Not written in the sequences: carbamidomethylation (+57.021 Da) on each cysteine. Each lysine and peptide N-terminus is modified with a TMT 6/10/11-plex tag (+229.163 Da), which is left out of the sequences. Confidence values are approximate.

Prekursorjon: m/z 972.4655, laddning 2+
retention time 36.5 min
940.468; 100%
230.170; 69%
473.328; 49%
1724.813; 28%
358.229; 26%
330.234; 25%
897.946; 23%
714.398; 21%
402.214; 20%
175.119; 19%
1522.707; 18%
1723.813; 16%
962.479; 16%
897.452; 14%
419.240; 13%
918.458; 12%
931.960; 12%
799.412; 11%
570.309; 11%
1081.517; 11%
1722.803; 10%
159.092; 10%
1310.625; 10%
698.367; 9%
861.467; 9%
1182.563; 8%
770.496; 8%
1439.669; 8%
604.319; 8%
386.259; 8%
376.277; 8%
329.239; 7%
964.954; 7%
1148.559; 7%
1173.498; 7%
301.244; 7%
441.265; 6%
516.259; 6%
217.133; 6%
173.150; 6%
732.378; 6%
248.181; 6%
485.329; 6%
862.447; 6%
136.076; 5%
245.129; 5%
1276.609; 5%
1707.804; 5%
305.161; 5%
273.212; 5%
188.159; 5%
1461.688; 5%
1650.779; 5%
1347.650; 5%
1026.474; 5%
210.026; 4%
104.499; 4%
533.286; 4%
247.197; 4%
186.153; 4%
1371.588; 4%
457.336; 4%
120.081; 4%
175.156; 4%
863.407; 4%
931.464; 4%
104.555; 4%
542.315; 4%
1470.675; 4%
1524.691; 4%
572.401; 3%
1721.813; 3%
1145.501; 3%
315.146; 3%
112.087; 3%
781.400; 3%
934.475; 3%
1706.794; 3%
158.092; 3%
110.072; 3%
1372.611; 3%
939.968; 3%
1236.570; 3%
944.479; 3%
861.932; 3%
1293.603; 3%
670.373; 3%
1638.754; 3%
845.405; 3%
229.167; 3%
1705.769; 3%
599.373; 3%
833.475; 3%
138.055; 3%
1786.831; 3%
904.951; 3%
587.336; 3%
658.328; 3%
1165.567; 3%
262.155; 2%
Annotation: y1 +R at 175.119 | y3 +PF at 419.240 | y4 +N at 533.286 | y5 +A at 604.319 | y6 +Q at 732.378 | y7 +W at 918.458 | y8 +Y at 1081.517 | y9 +T at 1182.563 | y10 +Q at 1310.625 | y11 +E at 1439.669 | b1 +Q at 358.229 | b5 at 863.407 | b6 +Y at 1026.474 | y1-NH3 at 158.092 | y2-NH3 at 305.161 | y3-NH3 at 402.214 | y4-NH3 at 516.259 | y10-NH3 at 1293.603 | y12-CH4SO at 1522.707 | b2-CH4SO at 441.265 | b3-CH4SO at 570.309 | b4-CH4SO at 698.367 | b5-CH4SO at 799.412 | b5-H2O at 845.405 | b6-CH4SO at 962.479 | b7-CH4SO at 1148.559 | b8-CH4SO at 1276.609 | b9-CH4SO at 1347.650 | b10-CH4SO at 1461.688 | a1 at 330.234 | precursor-CH4SO 2+ at 940.468 | immonium R-NH3 at 112.087 | immonium F at 120.081 | immonium Y at 136.076 | immonium W at 159.092 | whole tag at 230.170
Leading candidate: QM(ox)EQTYWQANPFR
Reliability: high
Also possible: none close
Modified residues: oxidation on M2
Formula: C84[13C]4H127N22[15N]O25S
Calculated mass: 1942.9199 Da
Error: -1.8 ppm
Cleavages seen: 11 of 12
Protein's organism: Homo sapiens
Observed mass: 1942.916 Da

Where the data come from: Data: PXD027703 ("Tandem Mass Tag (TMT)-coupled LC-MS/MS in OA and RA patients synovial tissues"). The sample derives from Homo sapiens. Sample details: run type: fraction series; material: synovial tissue; mixed groups: rheumatoid arthritis pools and osteoarthritis pools; extract: high pH reversed-phase peptide fraction. Cleaved with trypsin. Mass spectrometer Q Exactive, fragmentation HCD.